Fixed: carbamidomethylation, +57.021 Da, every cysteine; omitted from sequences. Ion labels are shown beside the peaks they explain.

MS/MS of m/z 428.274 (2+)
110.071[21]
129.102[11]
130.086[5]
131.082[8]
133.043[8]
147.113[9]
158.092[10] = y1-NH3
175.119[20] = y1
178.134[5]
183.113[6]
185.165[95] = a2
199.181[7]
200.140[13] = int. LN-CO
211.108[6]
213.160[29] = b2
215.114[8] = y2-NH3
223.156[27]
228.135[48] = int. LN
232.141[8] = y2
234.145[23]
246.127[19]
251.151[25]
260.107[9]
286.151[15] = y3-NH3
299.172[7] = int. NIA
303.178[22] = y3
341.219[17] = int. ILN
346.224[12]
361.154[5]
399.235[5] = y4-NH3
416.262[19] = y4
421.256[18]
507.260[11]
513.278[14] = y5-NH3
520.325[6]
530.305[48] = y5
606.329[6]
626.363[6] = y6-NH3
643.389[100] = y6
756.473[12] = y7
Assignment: VILNIAGR [99%]
Modified residues: none | Formula: C38H70N12O10 | Monoisotopic mass: 854.5338 Da | Explained intensity: 67% | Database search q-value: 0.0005 | From protein: Cytidylyltransferase (spsF, D5RFG0) | Residues: 131-138 | Neutral mass: 854.533 Da | Residues whose order the peaks leave open: none
Likely interfering peptide: HLLGVSAVCISK/3 at m/z 428.58, with y1 147.113, y2 234.145, b2 251.151, b4 421.256, y4 507.260, b5 520.325, y5 606.329

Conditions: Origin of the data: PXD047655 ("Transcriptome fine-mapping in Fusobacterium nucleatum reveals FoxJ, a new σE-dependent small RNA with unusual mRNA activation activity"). Material from Fusobacterium nucleatum subsp. nucleatum ATCC 23726 was analysed. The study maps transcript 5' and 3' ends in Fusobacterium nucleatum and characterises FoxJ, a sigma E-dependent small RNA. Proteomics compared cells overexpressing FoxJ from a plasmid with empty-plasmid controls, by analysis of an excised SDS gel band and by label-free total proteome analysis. Sample conditions: strain: ATCC 23726; material: cells; genome: NZ_CP028109.1. The proteins had been digested by trypsin. Acquired on Orbitrap Fusion with HCD.